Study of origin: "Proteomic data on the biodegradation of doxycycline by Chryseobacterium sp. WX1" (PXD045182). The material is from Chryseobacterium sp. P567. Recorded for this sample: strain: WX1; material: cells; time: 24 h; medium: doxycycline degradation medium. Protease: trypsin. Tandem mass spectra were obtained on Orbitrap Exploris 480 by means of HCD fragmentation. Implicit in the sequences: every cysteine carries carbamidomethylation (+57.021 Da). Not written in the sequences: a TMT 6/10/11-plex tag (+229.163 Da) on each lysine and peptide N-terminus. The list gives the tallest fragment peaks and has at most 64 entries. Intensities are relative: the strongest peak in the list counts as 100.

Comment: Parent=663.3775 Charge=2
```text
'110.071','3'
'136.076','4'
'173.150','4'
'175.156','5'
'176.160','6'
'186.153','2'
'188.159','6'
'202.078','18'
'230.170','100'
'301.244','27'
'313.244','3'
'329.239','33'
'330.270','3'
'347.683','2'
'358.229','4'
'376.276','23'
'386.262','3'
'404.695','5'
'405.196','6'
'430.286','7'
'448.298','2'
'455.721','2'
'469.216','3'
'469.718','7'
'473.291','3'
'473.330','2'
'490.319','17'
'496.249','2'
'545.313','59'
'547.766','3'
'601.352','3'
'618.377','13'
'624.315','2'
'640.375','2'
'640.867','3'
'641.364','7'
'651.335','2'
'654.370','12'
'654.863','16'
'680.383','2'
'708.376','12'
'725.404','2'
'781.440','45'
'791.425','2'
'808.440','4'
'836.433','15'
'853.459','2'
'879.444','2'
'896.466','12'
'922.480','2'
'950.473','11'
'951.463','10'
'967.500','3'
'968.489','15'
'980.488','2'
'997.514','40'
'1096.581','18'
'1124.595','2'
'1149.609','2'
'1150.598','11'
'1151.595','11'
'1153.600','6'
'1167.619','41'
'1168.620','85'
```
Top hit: VTDYQNK
How sure: 99%
Alternatives: none close
Calculated monoisotopic mass: 1324.7393 Da; Error: +0.9 ppm; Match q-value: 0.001; Observed mass: 1324.740 Da
Annotation:
* 376.276 = y1+
* 490.319 = y2+
* 618.377 = y3+
* 781.440 = y4+
* 896.466 = y5+
* 997.514 = y6+
* 329.239 = b1+
* 430.286 = b2+
* 545.313 = b3+
* 708.376 = b4+
* 836.433 = b5+
* 950.473 = b6+
* 473.291 = y2-NH3+
* 601.352 = y3-NH3+
* 879.444 = y5-NH3+
* 980.488 = y6-NH3+
* 301.244 = a1+
* 680.383 = a4+
* 808.440 = a5+
* 922.480 = a6+
* 654.370 = precursor-H2O++
* 654.863 = precursor-NH3++
* 136.076 = Y immonium
* 230.170 = whole tag